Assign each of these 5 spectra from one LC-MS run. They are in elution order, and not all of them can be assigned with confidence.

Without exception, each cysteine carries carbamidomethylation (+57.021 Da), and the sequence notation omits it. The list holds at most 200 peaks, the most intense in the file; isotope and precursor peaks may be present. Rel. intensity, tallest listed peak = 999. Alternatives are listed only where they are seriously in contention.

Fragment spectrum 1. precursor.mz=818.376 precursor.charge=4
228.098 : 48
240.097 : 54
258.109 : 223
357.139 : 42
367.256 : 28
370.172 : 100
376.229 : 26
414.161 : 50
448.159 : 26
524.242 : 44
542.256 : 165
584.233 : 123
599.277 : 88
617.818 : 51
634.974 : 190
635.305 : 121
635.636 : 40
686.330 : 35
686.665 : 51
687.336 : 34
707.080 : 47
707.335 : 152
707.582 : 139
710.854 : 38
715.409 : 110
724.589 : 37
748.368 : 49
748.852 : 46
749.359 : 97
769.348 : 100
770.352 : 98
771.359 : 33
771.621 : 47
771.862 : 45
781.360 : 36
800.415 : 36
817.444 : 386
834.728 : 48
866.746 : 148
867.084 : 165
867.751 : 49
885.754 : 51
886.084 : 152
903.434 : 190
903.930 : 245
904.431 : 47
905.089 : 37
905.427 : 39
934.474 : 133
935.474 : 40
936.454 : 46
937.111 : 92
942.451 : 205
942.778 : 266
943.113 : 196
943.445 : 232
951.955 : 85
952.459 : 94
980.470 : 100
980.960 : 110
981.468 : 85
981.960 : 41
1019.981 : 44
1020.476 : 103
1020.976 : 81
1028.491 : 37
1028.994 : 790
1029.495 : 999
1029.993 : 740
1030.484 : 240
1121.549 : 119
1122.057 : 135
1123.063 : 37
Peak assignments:
- y22^2 isotope, 1029.495
- y22^2, 1028.994
- y22^2 2nd isotope, 1029.993
- y31^3 isotope, 942.778
- y19^2 isotope, 903.930
- y31^3 3rd isotope, 943.445
- internal-P(+15.99)GS, 258.109
- y31^3, 942.451
- y31^3 2nd isotope, 943.113
- y20^3, 634.974
- y19^2, 903.434
- internal-PGSDGK, 542.256
- y28^3 isotope, 867.084
- y29^3 isotope, 886.084
- y28^3, 866.746
- y24^2 isotope, 1122.057
- y10, 934.474
- y20^3 isotope, 635.305
- y24^2, 1121.549
- y22-NH3^2, 1020.476
- y21^2, 980.470
- y20^2 isotope, 952.459
- y20^2, 951.955
- y22-NH3^2 isotope, 1020.976
- internal-P(+15.99)GS-H2O, 240.097
- y13^2, 617.818
- y29^3, 885.754
- y22^3 isotope, 686.665
- internal-PGSDG, 414.161
- internal-P(+15.99)GG, 228.098
- y19^2 2nd isotope, 904.431
- y22-H2O^2, 1019.981
- internal-PGSD, 357.139
- y20^3 2nd isotope, 635.636
- y10 isotope, 935.474
- y15^2, 710.854
- y22^3, 686.330
- y34^4, 771.359
Leading candidate: GMP(+15.99)GSP(+15.99)GGPGSDGKPGPP(+15.99)GSQGESGRPGPP(+15.99)GPSGPR
How sure: unlikely, 10%
Also possible: GMP(+15.99)GSP(+15.99)GGPGSDGKPGPP(+15.99)GSQGESGRP(+15.99)GPPGPSGPR (unlikely, 10%); GMP(+15.99)GSPGGP(+15.99)GSDGKPGPP(+15.99)GSQGESGRP(+15.99)GPPGPSGPR (unlikely, 10%); GMPGSP(+15.99)GGP(+15.99)GSDGKPGPP(+15.99)GSQGESGRP(+15.99)GPPGPSGPR (unlikely, 10%); anything else (possible, 60%)
Too few site-determining ions to place the modification firmly.
Neutral mass: 3269.475 Da

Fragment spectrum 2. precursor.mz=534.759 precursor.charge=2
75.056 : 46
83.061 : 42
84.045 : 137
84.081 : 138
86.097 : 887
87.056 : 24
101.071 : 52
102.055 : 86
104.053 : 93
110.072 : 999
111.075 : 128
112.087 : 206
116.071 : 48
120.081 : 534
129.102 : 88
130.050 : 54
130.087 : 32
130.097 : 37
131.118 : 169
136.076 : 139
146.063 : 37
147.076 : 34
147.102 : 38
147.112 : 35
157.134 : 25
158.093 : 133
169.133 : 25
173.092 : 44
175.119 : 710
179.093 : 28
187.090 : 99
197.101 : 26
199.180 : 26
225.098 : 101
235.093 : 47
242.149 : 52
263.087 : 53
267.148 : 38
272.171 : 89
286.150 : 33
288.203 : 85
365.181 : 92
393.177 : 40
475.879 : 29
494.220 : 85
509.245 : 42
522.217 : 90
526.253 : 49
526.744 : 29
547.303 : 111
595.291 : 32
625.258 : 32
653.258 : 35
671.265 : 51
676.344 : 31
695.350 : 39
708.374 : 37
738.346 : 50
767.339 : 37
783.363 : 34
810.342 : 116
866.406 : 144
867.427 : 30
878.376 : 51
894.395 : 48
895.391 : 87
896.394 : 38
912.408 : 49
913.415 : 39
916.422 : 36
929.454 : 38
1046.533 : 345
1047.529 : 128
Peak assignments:
- L/I immonium, 86.097
- y1, 175.119
- R-NH3 immonium, 112.087
- a7, 866.406
- E-H2O immonium, 84.045
- y1-NH3, 158.093
- y6-NH3, 810.342
- y4, 547.303
- M immonium, 104.053
- a3, 365.181
- b4, 522.217
- E immonium, 102.055
- a4, 494.220
- b2, 242.149
- Q immonium, 101.071
- b7, 894.395
- b3, 393.177
- b5, 653.258
- y2-NH3, 286.150
- a5, 625.258
- y5, 676.344
Leading candidate: LQEEMLQR plus a sodium ion in place of a proton (+21.982 Da), site not determined
How sure: probable, 90%
Also possible: nothing close
Source protein: Vimentin (VIM, P08670); Neutral mass: 1067.503 Da

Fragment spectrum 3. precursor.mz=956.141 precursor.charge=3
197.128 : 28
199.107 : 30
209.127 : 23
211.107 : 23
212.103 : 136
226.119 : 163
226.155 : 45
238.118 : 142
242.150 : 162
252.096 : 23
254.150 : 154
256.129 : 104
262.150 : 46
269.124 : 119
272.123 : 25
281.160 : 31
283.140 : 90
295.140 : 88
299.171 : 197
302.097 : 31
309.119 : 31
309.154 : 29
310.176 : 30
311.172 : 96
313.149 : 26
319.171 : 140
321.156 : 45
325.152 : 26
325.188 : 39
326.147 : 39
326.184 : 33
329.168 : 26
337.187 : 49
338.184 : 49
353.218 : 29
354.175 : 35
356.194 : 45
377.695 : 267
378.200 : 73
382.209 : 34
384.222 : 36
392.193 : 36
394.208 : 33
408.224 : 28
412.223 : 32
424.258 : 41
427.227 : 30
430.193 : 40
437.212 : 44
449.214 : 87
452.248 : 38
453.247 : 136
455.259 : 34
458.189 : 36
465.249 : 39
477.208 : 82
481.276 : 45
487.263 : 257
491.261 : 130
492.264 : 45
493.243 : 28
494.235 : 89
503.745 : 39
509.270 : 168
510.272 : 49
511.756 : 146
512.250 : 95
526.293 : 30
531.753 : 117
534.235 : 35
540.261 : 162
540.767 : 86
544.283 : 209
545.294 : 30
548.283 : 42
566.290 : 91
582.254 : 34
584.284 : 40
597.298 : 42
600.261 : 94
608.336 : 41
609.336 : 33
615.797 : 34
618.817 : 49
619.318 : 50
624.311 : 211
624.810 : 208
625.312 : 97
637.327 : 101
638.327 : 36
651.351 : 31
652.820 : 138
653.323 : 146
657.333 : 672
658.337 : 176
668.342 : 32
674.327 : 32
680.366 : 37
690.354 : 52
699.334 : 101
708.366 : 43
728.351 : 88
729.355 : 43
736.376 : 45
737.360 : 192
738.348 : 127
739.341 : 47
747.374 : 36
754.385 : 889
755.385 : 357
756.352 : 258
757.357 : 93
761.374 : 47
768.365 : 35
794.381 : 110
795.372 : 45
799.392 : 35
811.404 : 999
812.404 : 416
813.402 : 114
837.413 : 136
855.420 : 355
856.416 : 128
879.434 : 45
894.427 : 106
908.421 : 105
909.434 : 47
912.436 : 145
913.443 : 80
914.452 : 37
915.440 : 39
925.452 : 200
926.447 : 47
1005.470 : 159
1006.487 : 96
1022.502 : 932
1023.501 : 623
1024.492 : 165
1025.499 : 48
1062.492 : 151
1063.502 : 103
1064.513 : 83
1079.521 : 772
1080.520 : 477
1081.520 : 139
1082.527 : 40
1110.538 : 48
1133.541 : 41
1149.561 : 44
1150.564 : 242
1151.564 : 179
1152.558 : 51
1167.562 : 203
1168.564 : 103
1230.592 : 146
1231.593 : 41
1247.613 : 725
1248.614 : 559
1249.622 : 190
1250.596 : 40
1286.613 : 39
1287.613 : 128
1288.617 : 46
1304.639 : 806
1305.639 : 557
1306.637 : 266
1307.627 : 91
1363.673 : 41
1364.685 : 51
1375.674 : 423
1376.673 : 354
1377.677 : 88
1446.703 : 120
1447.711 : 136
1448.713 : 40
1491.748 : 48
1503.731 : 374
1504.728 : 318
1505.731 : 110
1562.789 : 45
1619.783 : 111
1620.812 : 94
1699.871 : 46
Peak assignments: no ion series assigned
Leading candidate: unidentified
Neutral mass: 2865.401 Da

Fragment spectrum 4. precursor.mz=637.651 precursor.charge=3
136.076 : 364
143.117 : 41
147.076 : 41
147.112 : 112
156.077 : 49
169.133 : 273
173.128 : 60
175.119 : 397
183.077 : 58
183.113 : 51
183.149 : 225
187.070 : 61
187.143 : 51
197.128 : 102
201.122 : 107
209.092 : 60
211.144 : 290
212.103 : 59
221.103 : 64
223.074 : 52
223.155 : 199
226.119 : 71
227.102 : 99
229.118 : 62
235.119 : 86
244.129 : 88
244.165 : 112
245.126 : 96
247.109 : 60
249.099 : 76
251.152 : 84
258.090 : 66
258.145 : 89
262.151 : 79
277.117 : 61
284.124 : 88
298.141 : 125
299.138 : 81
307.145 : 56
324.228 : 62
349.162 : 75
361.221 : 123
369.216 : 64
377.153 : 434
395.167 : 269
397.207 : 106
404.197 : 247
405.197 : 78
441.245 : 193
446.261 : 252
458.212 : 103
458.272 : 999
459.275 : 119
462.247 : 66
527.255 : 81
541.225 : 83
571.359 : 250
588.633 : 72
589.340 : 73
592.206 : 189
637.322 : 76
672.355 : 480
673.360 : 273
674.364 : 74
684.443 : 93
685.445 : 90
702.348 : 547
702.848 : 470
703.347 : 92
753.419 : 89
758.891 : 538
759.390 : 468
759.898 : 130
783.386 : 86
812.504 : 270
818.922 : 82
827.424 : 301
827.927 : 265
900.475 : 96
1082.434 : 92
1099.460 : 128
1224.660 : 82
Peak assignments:
- y4, 458.272
- y11^2, 702.348
- y12^2, 758.891
- y11^2 isotope, 702.848
- y12^2 isotope, 759.390
- b3-H2O, 377.153
- y1, 175.119
- Y immonium, 136.076
- y13^2, 827.424
- internal-LP, 211.144
- internal-PV-CO, 169.133
- y7, 812.504
- b3, 395.167
- y13^2 isotope, 827.927
- y5, 571.359
- internal-LP-CO, 183.149
- internal-HL-CO, 223.155
- y4-NH3, 441.245
- internal-YYQD(+21.98), 592.206
- y12^2 2nd isotope, 759.898
- b8, 1099.460
- y3, 361.221
- y4 isotope, 459.275
- internal-PV, 197.128
- y2-NH3, 245.126
- y6, 684.443
- y11^2 2nd isotope, 703.347
- b8-NH3, 1082.434
- internal-HL, 251.152
- b8-H2O^2, 541.225
- y13-NH3^2, 818.922
- y2, 262.151
- internal-LLP, 324.228
Leading candidate: EQHLYYQDQLLPVSR with a sodium ion in place of a proton (+21.982 Da); the site is not settled
How sure: probable, 90%
Also possible: nothing close
Neutral mass: 1909.931 Da

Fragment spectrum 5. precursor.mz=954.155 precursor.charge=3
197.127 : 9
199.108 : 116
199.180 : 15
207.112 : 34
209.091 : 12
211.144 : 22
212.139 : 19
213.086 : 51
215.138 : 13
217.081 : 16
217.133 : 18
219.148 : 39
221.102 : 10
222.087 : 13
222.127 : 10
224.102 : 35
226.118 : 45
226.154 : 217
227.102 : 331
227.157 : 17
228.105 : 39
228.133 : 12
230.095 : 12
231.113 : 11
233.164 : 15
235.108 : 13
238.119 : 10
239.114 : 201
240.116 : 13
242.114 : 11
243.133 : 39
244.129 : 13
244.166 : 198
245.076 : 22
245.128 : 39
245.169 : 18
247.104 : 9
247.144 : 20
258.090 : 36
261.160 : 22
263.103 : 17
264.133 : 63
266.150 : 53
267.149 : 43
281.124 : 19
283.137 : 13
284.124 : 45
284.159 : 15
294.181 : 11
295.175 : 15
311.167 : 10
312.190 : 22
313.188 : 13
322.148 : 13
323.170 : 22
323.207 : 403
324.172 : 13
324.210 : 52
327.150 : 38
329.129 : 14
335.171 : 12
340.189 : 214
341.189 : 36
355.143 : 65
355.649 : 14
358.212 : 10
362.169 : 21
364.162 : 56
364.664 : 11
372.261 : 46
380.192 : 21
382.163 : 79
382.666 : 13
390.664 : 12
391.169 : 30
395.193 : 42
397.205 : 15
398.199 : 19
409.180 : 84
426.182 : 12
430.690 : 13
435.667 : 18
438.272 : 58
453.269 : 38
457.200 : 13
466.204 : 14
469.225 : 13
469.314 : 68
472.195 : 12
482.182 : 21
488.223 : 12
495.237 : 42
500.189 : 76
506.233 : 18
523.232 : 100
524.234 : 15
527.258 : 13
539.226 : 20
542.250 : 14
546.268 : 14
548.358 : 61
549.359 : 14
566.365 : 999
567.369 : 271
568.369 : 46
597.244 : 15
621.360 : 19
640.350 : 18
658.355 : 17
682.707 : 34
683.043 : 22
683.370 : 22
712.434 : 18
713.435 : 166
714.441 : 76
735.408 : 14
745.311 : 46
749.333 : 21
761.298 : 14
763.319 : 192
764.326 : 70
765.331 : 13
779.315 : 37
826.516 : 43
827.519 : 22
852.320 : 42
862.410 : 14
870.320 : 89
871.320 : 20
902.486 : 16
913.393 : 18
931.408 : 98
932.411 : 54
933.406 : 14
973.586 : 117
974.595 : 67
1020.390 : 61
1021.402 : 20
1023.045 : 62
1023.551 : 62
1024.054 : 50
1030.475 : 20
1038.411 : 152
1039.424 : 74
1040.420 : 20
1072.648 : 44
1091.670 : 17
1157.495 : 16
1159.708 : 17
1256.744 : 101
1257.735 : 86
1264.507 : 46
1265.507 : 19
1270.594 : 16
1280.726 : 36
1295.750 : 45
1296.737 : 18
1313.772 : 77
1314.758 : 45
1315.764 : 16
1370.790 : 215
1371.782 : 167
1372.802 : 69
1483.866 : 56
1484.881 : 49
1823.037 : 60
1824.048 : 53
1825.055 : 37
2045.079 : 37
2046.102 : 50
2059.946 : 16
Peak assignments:
- y5, 566.365
- internal-PPK, 323.207
- internal-PE, 227.102
- y5 isotope, 567.369
- y2-H2O, 226.154
- y13, 1370.790
- internal-PEL, 340.189
- b2, 239.114
- y2, 244.166
- y13 isotope, 1371.782
- y6, 713.435
- b9, 1038.411
- y8, 973.586
- internal-PE-CO, 199.108
- y11, 1256.744
- b7, 870.320
- y12, 1313.772
- y6 isotope, 714.441
- b4, 500.189
- b9 isotope, 1039.424
- y4, 469.314
- y8 isotope, 974.595
- b9-H2O, 1020.390
- y17, 1823.037
- y14, 1483.866
- internal-PAP, 266.150
- y17 isotope, 1824.048
- internal-PPK isotope, 324.210
- y14 isotope, 1484.881
- y5 2nd isotope, 568.369
- y3, 372.261
- b11, 1264.507
- y12-H2O, 1295.750
- y9, 1072.648
- y7, 826.516
- internal-PAPE, 395.193
- b7-H2O, 852.320
- internal-FP, 245.128
- internal-EL, 243.133
- internal-VF-CO, 219.148
- internal-PE isotope, 228.105
- internal-PELL, 453.269
- y17 2nd isotope, 1825.055
- internal-CP, 258.090
- internal-PEL isotope, 341.189
- internal-GPS-H2O, 224.102
- internal-FL, 261.160
- y7 isotope, 827.519
- b4-H2O, 482.182
- internal-PP(+15.99)CPA, 539.226
- b7 isotope, 871.320
- b9 2nd isotope, 1040.420
- internal-VF, 247.144
- b9-H2O isotope, 1021.402
- b11 isotope, 1265.507
- internal-PAPELL, 621.360
- y12-NH3, 1296.737
- b7^2, 435.667
- y2 isotope, 245.169
- internal-FP-CO, 217.133
- y2-H2O isotope, 227.157
- b5, 597.244
- internal-FL-CO, 233.164
- internal-PSV, 284.159
- internal-CPA, 329.129
- b6^2, 355.649
- b3-H2O, 322.148
- b2 isotope, 240.116
- internal-EL-CO, 215.138
- internal-CP-CO, 230.095
- internal-CPAP, 426.182
- a4, 472.195
- internal-PE-H2O, 209.091
- internal-LGG, 228.133
- internal-GPS, 242.114
- internal-LFP, 358.212
- b2-H2O, 221.102
Leading candidate: THTCPP(+15.99)CPAPELLGGPSVFLFPPKPK
How sure: likely, 70%
Also possible: THTCP(+15.99)PCPAPELLGGPSVFLFPPKPK (unlikely, 5%); anything else (unlikely, 25%)
Too few site-determining ions to place the modification firmly.
Neutral mass: 2859.443 Da

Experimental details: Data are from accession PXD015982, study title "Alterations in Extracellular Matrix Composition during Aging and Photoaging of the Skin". The origin of the sample is Homo sapiens. The study examines how intrinsic aging and photoaging change the proteomic composition of the human dermal extracellular matrix. Skin from six donors in two groups (likely young and aged) was sampled at the hip, the inner arm (sun-protected) and the forearm (sun-exposed). Each sample was split into sequential cellular, soluble ECM and insoluble ECM fractions, which were analysed separately. Sample conditions: material: skin, hip; extract: cellular fraction (NaCl/CHAPS). The digest was prepared with trypsin. Acquired on LTQ Orbitrap Velos.